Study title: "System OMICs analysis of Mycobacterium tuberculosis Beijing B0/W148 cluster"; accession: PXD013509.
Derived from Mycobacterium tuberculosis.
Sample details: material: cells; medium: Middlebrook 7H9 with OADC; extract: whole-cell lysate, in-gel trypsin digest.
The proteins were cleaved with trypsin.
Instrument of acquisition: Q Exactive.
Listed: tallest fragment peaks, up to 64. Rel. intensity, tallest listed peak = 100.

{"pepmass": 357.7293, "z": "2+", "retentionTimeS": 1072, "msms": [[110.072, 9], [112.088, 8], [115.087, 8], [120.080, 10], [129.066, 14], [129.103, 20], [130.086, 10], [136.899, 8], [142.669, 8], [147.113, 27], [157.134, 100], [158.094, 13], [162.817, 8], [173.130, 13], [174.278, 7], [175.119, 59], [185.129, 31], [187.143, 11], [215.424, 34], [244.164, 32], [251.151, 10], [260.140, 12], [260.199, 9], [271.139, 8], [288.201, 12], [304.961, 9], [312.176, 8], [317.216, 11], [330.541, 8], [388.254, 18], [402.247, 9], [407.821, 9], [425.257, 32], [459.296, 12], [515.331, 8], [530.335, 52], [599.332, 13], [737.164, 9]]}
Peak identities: {"y1": 147.11, "y2": 260.20, "y3": 317.22, "y4": 388.25, "y5": 459.30, "y6": 530.34, "b2": 185.13, "y1-H2O": 129.10, "y1-NH3": 130.09, "a2": 157.13, "internal-AAAG": 271.14}
Proposed peptide: ALAAAGLK
Conf.: secure
Modifications: none; Intensity explained: 44%; Bonds covered: 6 of 7; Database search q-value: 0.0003; Neutral mass: 713.444 Da; Stretches of unproven order: A1-L2